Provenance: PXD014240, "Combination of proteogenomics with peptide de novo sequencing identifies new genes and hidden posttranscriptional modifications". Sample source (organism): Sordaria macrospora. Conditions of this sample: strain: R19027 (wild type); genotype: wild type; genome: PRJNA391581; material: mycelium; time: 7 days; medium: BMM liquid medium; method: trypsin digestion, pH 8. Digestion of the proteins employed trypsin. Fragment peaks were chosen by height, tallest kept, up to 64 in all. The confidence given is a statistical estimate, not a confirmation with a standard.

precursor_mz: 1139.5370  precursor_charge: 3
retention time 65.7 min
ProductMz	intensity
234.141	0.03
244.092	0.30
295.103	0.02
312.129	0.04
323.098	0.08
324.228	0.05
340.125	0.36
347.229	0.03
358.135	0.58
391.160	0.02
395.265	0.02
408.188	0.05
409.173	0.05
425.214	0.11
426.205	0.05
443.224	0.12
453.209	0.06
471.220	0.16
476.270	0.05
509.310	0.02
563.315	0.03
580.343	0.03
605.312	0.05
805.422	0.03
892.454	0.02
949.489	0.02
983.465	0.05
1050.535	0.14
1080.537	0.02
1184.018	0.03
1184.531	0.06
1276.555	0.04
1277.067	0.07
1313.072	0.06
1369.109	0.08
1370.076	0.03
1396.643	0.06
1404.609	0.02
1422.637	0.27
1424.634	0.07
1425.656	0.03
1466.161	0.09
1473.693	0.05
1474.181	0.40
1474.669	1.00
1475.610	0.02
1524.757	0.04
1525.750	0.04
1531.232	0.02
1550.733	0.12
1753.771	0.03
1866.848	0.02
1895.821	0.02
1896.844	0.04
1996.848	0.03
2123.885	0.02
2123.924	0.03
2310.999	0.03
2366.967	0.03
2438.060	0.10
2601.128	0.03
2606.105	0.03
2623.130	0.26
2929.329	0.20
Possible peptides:
1. ENNIPIIANAGWQENSDKPC(+57.02)DTGSSIEELSK - very high
Modifications: carbamidomethylation on C20
Elemental formula: C143H226N40O55S
Explained intensity: 54%
Backbone bonds with an ion: 18 of 30
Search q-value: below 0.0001
Protein match: Phosphoglycerate mutase family protein (SMACR_08675, A0A8S8ZLF3)
Protein's organism: Sordaria macrospora
Measured neutral mass: 3415.589 Da
Order not fixed by the main ion series: E1-N2, P5-I7, A10-W12, Q13-E14, N15-D17, P19-D21, S25-I26, S30-K31
Peaks accounted for: y2+ at 234.141, y3+ at 347.229, y4+ at 476.270, y5+ at 605.312, y7+ at 805.422, y8+ at 892.454, y9+ at 949.489, y10+ at 1050.535, y13+ at 1422.637, y19+ at 2123.924, y22+ at 2438.060, y23++ at 1276.555, y24+ at 2623.130, y27++ at 1473.693, b2+ at 244.092, b3+ at 358.135, b4+ at 471.220, b14+ at 1550.733, b17+ at 1866.848, b21++ at 1184.018, y13-H2O+ at 1404.609, y24-NH3+ at 2606.105, y27-NH3+ at 2929.329, b3-H2O+ at 340.125, b4-H2O+ at 453.209, a4+ at 443.224, internal-IPI at 324.228, internal-PIIA at 395.265, internal-PIIANA at 580.343, y23++ 13C at 1277.067